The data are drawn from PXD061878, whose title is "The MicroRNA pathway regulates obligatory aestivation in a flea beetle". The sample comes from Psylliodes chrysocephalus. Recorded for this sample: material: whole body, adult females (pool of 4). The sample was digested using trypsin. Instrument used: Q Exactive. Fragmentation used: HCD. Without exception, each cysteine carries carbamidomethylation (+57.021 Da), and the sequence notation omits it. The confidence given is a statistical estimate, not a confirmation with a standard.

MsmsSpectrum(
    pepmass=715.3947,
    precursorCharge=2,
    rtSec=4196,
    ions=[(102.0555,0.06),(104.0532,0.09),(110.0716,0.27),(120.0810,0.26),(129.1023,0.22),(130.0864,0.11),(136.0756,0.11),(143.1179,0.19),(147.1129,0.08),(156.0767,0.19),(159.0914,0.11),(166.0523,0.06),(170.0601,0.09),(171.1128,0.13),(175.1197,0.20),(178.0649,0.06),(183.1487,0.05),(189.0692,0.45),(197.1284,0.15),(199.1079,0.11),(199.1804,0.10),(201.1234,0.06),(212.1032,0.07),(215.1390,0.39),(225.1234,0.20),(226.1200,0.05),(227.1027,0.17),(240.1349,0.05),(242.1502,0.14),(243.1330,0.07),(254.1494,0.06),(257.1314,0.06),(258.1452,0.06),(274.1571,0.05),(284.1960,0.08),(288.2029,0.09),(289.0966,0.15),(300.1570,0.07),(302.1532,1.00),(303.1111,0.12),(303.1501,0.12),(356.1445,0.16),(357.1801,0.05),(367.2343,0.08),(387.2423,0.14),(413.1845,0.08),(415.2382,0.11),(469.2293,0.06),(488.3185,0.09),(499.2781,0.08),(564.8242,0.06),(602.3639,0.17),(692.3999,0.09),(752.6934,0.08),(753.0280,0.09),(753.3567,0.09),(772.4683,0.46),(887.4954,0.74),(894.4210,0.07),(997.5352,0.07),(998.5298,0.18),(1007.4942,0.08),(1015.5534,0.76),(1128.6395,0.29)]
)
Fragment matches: 175.1197 [y1], 288.2029 [y2], 488.3185 [y4], 602.3639 [y5], 772.4683 [y7], 887.4954 [y8], 1015.5534 [y9], 1128.6395 [y10], 564.8242 [y10++], 189.0692 [b2], 302.1532 [b3], 415.2382 [b4], 997.5352 [y9-H2O], 998.5298 [y9-NH3], 499.2781 [y9-H2O++], 274.1571 [a3], 387.2423 [a4], 143.1179 [int GL-CO], 171.1128 [int GL], 201.1234 [int SL], 242.1502 [int LQ], 284.1960 [int GLL], 357.1801 [int LQD], 104.0532 [immonium M]
Best hit: MGLLQDGLNSLIR
Match confidence: 99%
Mods: none | Theoretical neutral mass: 1428.7759 Da | Precursor error: -0.7 ppm | Matched intensity: 55% | Cleavages seen: 9 of 12 | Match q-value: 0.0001 | Protein: Phosphatidylinositol-3-phosphatase SAC1 (PSYICH_LOCUS11189, A0A9P0CW51) | Position in protein: 473-485 | Measured neutral mass: 1428.775 Da | Order not shown by the fragments: M1-G2, G7-L8, S10-L11